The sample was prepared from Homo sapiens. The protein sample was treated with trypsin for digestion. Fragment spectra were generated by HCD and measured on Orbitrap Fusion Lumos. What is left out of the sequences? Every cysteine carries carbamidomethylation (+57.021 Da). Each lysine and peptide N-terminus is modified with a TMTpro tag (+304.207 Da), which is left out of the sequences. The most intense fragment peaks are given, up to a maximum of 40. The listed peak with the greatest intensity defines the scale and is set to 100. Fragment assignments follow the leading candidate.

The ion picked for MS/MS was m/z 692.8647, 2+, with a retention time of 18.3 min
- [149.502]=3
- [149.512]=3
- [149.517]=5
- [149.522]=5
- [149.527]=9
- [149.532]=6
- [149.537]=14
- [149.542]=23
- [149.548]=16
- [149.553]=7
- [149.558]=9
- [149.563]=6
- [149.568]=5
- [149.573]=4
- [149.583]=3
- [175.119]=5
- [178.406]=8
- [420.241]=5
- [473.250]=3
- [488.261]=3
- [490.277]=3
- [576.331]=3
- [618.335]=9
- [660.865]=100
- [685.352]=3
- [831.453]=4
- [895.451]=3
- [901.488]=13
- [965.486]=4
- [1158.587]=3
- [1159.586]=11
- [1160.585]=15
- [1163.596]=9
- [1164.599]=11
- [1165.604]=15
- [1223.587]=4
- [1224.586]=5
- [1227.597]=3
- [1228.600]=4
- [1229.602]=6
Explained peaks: 175.119: y1, 420.241: b1, 473.250: y4-NH3, 490.277: y4, 576.331: b3, 660.865: parent-CH4SO++, 831.453: b6-CH4SO, 895.451: b6, 901.488: y9-CH4SO, 965.486: y9
Top candidate: DGVTM(ox)APAFR [90%]
Modifications: oxidation on M5
Calculated mass: 1383.7141 Da
Bonds covered: 4 of 9
Protein match: Fibronectin type III and SPRY domain-containing protein 1 (FSD1, Q9BTV5)
Residues: 122-131
Measured neutral mass: 1383.715 Da